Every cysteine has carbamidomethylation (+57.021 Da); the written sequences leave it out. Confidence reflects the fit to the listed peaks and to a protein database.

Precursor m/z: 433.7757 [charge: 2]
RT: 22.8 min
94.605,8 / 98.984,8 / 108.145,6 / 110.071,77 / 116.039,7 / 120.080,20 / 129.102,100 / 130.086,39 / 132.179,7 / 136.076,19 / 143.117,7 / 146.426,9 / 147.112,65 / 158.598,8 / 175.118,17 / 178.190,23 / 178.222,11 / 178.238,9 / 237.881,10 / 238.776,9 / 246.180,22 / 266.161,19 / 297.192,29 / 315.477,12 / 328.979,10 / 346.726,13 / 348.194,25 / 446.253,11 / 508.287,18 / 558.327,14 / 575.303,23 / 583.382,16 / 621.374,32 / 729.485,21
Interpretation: HKEIIVK (0.98)
Modified residues: none | Share of listed intensity explained: 56% | Taxon: Homo sapiens | Precursor neutral mass: 865.537 Da
Matched peaks: 110.071 (immonium H), 129.102 (y1-H2O), 130.086 (y1-NH3), 147.112 (y1), 246.180 (y2), 266.161 (b2), 508.287 (b4), 583.382 (y5-H2O), 621.374 (b5), 729.485 (y6)

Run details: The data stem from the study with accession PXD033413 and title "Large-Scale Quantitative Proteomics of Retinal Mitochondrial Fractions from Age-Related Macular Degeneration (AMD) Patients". Sample from Homo sapiens. The peptides result from digestion with trypsin. Run on Orbitrap Fusion Lumos.